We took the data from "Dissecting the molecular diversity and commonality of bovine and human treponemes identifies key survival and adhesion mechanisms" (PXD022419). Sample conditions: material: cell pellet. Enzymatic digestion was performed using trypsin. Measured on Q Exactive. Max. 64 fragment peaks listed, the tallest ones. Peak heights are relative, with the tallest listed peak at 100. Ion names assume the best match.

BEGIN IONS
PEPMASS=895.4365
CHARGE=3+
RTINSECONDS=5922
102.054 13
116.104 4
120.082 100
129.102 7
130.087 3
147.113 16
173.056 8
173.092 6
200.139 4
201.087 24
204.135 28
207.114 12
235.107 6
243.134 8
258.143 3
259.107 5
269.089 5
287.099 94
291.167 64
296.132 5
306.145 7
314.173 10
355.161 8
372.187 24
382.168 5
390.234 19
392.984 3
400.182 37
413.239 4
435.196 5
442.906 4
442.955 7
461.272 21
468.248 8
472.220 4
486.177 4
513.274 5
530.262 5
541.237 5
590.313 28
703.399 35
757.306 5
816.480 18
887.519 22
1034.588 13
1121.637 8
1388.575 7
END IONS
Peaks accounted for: 147.113 = y1 | 204.135 = y2 | 291.167 = y3 | 390.234 = y4 | 461.272 = y5 | 590.313 = y6 | 703.399 = y7 | 816.480 = y8 | 887.519 = y9 | 1034.588 = y10 | 173.056 = b2 | 287.099 = b3 | 400.182 = b4 | 129.102 = y1-H2O | 130.087 = y1-NH3 | 269.089 = b3-H2O | 382.168 = b4-H2O | 259.107 = a3 | 372.187 = a4 | 173.092 = int. AE-CO | 201.087 = int. AE | 207.114 = int. FS-CO | 235.107 = int. FS | 243.134 = int. IE | 258.143 = int. AVS | 306.145 = int. SFA | 314.173 = int. IEA | 413.239 = int. IEAV | 102.054 = imm(E) | 120.082 = imm(F)
Peptide call: DGNIITGC[+57.0215]GAGAAEEFSFALIEAVSGK (confidence 99%)
Mods: carbamidomethylation on C8; Elemental formula: C116H182N30O41S; Mass error: +2.9 ppm; Explained intensity: 88%; Residues whose order the peaks leave open: D1-G2, I5-S17